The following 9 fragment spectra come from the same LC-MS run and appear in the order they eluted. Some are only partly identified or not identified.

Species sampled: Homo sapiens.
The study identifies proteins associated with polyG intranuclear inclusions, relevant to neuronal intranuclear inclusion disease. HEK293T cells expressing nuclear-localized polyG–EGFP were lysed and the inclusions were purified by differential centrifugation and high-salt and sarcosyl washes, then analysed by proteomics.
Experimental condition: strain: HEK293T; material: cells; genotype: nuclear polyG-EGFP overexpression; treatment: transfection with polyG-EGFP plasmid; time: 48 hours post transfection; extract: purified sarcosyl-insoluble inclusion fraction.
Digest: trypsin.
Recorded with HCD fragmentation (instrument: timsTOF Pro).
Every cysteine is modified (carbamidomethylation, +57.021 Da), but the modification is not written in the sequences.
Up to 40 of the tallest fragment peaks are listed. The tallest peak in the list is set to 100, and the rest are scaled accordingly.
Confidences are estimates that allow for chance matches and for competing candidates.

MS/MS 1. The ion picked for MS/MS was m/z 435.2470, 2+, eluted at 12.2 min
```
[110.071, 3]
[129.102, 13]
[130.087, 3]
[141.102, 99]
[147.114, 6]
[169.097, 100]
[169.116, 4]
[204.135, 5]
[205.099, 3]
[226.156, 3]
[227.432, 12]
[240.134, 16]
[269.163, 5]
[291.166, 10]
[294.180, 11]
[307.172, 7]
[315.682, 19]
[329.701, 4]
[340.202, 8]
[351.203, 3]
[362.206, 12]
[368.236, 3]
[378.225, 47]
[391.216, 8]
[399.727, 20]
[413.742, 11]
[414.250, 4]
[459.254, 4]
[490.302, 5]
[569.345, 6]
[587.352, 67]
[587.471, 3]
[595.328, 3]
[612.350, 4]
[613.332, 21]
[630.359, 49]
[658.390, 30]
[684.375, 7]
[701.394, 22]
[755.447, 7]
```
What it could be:
#1 APAPK[Carbamyl]ASGK | likely, 80%
Explained peaks:
```
[110.071, 3] "?"
[129.102, 13] "y1-H2O"
[130.087, 3] "y1-NH3"
[141.102, 99] "a2"
[147.114, 6] "y1"
[169.097, 100] "b2"
[169.116, 4] "?"
[204.135, 5] "y2"
[205.099, 3] "?"
[226.156, 3] "?"
[227.432, 12] "?"
[240.134, 16] "b3"
[269.163, 5] "int. PK[Carbamyl]"
[291.166, 10] "y3"
[294.180, 11] "?"
[307.172, 7] "y6-NH3^2"
[315.682, 19] "y6^2"
[329.701, 4] "?"
[340.202, 8] "?"
[351.203, 3] "y7^2"
[362.206, 12] "y4"
[368.236, 3] "?"
[378.225, 47] "?"
[391.216, 8] "y8-NH3^2"
[399.727, 20] "y8^2"
[413.742, 11] "?"
[414.250, 4] "?"
[459.254, 4] "?"
[490.302, 5] "?"
[569.345, 6] "?"
[587.352, 67] "?"
[587.471, 3] "?"
[595.328, 3] "?"
[612.350, 4] "y6-H2O"
[613.332, 21] "y6-NH3"
[630.359, 49] "y6"
[658.390, 30] "?"
[684.375, 7] "y7-NH3"
[701.394, 22] "y7"
[755.447, 7] "?"
```

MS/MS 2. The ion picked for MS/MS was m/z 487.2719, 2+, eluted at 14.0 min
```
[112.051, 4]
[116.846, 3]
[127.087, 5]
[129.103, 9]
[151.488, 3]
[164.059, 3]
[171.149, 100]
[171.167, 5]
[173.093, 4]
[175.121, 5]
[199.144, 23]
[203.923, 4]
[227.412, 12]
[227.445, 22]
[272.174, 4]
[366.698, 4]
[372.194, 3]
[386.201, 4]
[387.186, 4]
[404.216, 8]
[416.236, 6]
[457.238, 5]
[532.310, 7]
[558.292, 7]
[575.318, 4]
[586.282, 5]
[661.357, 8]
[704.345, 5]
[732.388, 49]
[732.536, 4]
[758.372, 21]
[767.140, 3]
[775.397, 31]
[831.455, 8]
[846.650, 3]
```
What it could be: no peptide assigned

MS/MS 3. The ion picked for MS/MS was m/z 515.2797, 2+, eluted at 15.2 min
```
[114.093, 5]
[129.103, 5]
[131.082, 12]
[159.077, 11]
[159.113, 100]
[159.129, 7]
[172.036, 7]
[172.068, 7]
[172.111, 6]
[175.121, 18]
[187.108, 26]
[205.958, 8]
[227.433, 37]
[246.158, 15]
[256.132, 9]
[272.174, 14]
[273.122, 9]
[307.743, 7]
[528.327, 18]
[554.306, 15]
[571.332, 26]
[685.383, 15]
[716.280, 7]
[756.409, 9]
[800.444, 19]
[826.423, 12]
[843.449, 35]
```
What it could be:
#1 SVSANPK[Carbamyl]QR | probable, 85%
Mods: carbamylation on K7; Calculated mass: 1028.5363 Da; Share of listed intensity explained: 65%; Bonds covered: 5 of 8; Taxon: Homo sapiens; Order taken from the database: S1-V2, P6-Q8
Explained peaks:
```
[114.093, 5] "?"
[129.103, 5] "?"
[131.082, 12] "int. SA-CO"
[159.077, 11] "int. SA"
[159.113, 100] "a2"
[159.129, 7] "?"
[172.036, 7] "?"
[172.068, 7] "?"
[172.111, 6] "?"
[175.121, 18] "y1"
[187.108, 26] "b2"
[205.958, 8] "?"
[227.433, 37] "?"
[246.158, 15] "?"
[256.132, 9] "b3-H2O"
[272.174, 14] "?"
[273.122, 9] "int. SAN"
[307.743, 7] "?"
[528.327, 18] "?"
[554.306, 15] "y4-NH3"
[571.332, 26] "y4"
[685.383, 15] "y5"
[716.280, 7] "?"
[756.409, 9] "y6"
[800.444, 19] "?"
[826.423, 12] "y7-NH3"
[843.449, 35] "y7"
```

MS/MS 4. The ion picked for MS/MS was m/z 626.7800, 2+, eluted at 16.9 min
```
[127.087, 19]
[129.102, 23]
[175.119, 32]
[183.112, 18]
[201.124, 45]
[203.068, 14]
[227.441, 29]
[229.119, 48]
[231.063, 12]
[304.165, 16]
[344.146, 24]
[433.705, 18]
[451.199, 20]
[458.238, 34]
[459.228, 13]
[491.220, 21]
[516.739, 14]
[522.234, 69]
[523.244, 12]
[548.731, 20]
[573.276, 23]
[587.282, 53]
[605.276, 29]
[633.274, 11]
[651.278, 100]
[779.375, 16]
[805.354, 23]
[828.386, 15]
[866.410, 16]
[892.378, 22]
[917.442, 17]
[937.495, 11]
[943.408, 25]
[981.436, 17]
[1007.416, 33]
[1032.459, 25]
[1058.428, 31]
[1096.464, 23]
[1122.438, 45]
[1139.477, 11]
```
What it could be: no peptide assigned

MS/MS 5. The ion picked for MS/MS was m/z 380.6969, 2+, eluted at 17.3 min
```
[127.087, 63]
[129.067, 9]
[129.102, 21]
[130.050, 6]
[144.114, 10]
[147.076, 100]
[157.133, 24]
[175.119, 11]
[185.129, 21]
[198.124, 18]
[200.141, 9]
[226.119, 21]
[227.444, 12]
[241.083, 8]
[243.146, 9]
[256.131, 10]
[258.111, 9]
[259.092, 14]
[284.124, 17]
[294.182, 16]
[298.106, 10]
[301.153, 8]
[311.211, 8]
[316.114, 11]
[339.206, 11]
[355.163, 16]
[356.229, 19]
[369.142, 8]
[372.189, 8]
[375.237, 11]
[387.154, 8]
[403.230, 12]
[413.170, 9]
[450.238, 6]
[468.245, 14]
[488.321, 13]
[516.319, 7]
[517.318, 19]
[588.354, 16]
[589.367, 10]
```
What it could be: no reliable match

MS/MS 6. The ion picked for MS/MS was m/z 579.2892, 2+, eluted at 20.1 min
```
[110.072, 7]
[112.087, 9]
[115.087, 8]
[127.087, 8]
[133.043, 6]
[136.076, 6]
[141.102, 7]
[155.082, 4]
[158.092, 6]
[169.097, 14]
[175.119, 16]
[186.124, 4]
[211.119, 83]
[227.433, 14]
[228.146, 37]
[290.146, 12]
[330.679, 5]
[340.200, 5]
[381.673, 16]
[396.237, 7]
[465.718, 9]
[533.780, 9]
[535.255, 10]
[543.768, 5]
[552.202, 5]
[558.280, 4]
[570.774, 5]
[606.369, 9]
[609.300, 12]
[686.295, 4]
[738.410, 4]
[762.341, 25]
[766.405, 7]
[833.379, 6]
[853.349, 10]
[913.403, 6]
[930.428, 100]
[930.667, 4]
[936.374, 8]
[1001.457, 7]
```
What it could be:
#1 ARPAPLCCGR | confident, 99%
Mods: only the fixed ones; Calculated mass: 1156.5594 Da; Share of listed intensity explained: 75%; Bonds covered: 7 of 9; Taxon: Homo sapiens; Order taken from the database: P5-L6, C8-G9
Explained peaks:
```
[110.072, 7] "?"
[112.087, 9] "R-NH3 immonium"
[115.087, 8] "?"
[127.087, 8] "?"
[133.043, 6] "C(cam) immonium"
[136.076, 6] "?"
[141.102, 7] "int. PA-CO"
[155.082, 4] "?"
[158.092, 6] "y1-NH3"
[169.097, 14] "int. PA"
[175.119, 16] "y1"
[186.124, 4] "?"
[211.119, 83] "b2-NH3"
[227.433, 14] "?"
[228.146, 37] "b2"
[290.146, 12] "?"
[330.679, 5] "?"
[340.200, 5] "?"
[381.673, 16] "y6^2"
[396.237, 7] "b4"
[465.718, 9] "y8^2"
[533.780, 9] "?"
[535.255, 10] "y9-NH3^2"
[543.768, 5] "y9^2"
[552.202, 5] "y4"
[558.280, 4] "?"
[570.774, 5] "precursor-NH3^2"
[606.369, 9] "b6"
[609.300, 12] "?"
[686.295, 4] "?"
[738.410, 4] "a7"
[762.341, 25] "y6"
[766.405, 7] "b7"
[833.379, 6] "y7"
[853.349, 10] "?"
[913.403, 6] "y8-NH3"
[930.428, 100] "y8"
[930.667, 4] "?"
[936.374, 8] "?"
[1001.457, 7] "?"
```

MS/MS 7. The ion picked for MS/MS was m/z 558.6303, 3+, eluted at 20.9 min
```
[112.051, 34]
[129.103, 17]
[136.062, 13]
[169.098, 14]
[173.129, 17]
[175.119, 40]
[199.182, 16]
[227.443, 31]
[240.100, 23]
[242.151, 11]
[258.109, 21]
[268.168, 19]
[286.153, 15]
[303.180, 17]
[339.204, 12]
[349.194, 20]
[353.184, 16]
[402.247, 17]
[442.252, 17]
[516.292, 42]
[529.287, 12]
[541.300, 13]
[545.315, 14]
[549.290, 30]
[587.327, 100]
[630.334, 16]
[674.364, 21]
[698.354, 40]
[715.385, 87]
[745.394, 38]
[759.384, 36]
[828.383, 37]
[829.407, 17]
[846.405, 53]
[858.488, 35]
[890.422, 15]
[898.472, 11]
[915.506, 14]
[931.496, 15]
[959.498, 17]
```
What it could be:
#1 RNK[Carbamyl]STESLQANVQR | probable, 90%
Mods: carbamylation on K3; Calculated mass: 1672.8605 Da; Share of listed intensity explained: 58%; Bonds covered: 11 of 13; Taxon: Homo sapiens; Order taken from the database: R1-K3
Explained peaks:
```
[112.051, 34] "?"
[129.103, 17] "?"
[136.062, 13] "?"
[169.098, 14] "?"
[173.129, 17] "?"
[175.119, 40] "y1"
[199.182, 16] "?"
[227.443, 31] "?"
[240.100, 23] "?"
[242.151, 11] "int. LQ"
[258.109, 21] "?"
[268.168, 19] "?"
[286.153, 15] "y2-NH3"
[303.180, 17] "y2"
[339.204, 12] "?"
[349.194, 20] "?"
[353.184, 16] "?"
[402.247, 17] "y3"
[442.252, 17] "b3"
[516.292, 42] "y4"
[529.287, 12] "b4"
[541.300, 13] "?"
[545.315, 14] "?"
[549.290, 30] "?"
[587.327, 100] "y5"
[630.334, 16] "b5"
[674.364, 21] "?"
[698.354, 40] "y6-NH3"
[715.385, 87] "y6"
[745.394, 38] "?"
[759.384, 36] "b6"
[828.383, 37] "b7-H2O"
[829.407, 17] "?"
[846.405, 53] "b7"
[858.488, 35] "?"
[890.422, 15] "?"
[898.472, 11] "y8-NH3"
[915.506, 14] "y8"
[931.496, 15] "a8"
[959.498, 17] "b8"
```

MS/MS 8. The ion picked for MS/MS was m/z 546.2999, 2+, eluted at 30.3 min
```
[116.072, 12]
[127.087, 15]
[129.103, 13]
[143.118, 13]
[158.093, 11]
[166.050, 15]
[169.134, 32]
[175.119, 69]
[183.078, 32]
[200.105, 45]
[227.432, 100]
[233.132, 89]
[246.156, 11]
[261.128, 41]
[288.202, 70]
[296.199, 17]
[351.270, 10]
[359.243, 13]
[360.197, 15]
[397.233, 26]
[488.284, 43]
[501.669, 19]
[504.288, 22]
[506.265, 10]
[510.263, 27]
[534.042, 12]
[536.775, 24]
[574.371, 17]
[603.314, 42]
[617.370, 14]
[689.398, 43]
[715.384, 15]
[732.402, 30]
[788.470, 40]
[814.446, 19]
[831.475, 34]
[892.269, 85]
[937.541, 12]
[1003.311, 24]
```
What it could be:
#1 M[Oxidation]LVDLAK[Carbamyl]SR | probable, 85%
Mods: oxidation on M1 and carbamylation on K7; Calculated mass: 1090.5805 Da; Share of listed intensity explained: 32%; Bonds covered: 5 of 8; Taxon: Homo sapiens; Order taken from the database: M1-L2, A6-S8
Explained peaks:
```
[116.072, 12] "?"
[127.087, 15] "?"
[129.103, 13] "?"
[143.118, 13] "?"
[158.093, 11] "y1-NH3"
[166.050, 15] "?"
[169.134, 32] "?"
[175.119, 69] "y1"
[183.078, 32] "?"
[200.105, 45] "?"
[227.432, 100] "?"
[233.132, 89] "a2"
[246.156, 11] "?"
[261.128, 41] "b2"
[288.202, 70] "?"
[296.199, 17] "b3-CH4SO"
[351.270, 10] "?"
[359.243, 13] "?"
[360.197, 15] "b3"
[397.233, 26] "?"
[488.284, 43] "?"
[501.669, 19] "?"
[504.288, 22] "y4"
[506.265, 10] "?"
[510.263, 27] "?"
[534.042, 12] "?"
[536.775, 24] "?"
[574.371, 17] "?"
[603.314, 42] "?"
[617.370, 14] "y5"
[689.398, 43] "?"
[715.384, 15] "y6-NH3"
[732.402, 30] "y6"
[788.470, 40] "?"
[814.446, 19] "y7-NH3"
[831.475, 34] "y7"
[892.269, 85] "?"
[937.541, 12] "?"
[1003.311, 24] "?"
```

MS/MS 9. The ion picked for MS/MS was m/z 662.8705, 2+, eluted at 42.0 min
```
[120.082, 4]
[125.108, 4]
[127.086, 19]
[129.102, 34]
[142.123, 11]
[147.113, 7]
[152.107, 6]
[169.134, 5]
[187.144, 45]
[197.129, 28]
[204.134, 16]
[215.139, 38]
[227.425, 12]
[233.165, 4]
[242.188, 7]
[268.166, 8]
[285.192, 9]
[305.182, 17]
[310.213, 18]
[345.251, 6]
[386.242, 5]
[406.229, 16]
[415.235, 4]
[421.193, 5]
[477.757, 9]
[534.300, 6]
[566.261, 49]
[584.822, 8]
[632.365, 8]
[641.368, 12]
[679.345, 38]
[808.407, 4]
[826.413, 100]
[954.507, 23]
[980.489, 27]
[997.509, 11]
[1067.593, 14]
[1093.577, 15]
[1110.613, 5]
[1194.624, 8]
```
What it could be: unassigned